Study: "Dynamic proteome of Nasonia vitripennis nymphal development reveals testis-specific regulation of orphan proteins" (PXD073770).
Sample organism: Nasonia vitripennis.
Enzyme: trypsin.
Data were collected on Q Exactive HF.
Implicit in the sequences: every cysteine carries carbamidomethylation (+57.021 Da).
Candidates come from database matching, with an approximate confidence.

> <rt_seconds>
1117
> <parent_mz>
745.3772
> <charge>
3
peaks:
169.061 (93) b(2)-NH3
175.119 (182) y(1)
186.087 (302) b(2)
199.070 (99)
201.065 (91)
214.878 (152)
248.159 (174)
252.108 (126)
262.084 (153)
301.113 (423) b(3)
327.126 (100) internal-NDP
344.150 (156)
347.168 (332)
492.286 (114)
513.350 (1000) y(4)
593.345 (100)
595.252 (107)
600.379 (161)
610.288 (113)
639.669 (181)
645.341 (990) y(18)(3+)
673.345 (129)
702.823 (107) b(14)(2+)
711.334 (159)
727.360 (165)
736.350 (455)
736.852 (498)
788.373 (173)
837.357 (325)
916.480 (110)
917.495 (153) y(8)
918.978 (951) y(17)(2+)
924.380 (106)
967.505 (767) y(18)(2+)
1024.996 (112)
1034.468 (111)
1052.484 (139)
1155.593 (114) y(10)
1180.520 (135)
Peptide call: ANDPPAEAANKHTSTTDPLKR (confidence 90%)
Theoretical neutral mass: 2233.1087 Da
Matched intensity: 53%
Cleavages seen: 8 of 20
Protein match: Partner of Y14 and mago (100115216, A0A7M7IT22)
Location: 158-178
Taxon: Nasonia vitripennis
Order not fixed by the main ion series: A1-N2, P5-K11, H12-T13, T15-D17, P18-K20